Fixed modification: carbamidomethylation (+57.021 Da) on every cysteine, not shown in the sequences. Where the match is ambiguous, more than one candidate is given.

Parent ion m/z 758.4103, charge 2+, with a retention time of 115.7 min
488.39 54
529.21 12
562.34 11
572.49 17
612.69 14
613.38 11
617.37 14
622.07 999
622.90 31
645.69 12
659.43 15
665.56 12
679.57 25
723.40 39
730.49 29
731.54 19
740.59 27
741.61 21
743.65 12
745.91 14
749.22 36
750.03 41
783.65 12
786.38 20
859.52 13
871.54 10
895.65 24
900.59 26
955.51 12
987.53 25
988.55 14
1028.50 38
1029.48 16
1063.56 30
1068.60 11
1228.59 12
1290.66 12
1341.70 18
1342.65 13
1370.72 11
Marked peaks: y4 at 488.39 | y5 at 617.37 | y6 at 730.49 | y8 at 987.53 | y10++ at 622.07 | y11++ at 679.57 | b7 at 786.38 | b9 at 1028.50 | b11 at 1228.59 | b12 at 1341.70 | y8 13C at 988.55 | b9 13C at 1029.48 | b12 13C at 1342.65
Call: SADVRQELESILR
Conf.: 0.99
Next best: none
Elemental formula: C63H110N20O23
Calculated mass: 1514.8053 Da
Mass error: +0.5 ppm
Explained intensity: 72%
Cleavages seen: 8 of 12
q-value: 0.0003
Residues the ladder does not order: S1-A2, V4-R5, Q6-E7, S10-I11

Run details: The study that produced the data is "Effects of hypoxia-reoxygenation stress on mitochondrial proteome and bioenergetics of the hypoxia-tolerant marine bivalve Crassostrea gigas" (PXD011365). Sample species: Magallana gigas. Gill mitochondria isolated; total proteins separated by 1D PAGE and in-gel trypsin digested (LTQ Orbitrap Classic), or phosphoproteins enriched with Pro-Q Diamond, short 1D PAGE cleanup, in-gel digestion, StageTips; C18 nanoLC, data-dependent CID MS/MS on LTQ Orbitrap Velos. Sample details: material: gill mitochondria; extract: phosphoprotein-enriched mitochondrial proteins. The protease used was trypsin. Fragmentation = CID. Fragment tolerance: 0.5 m/z.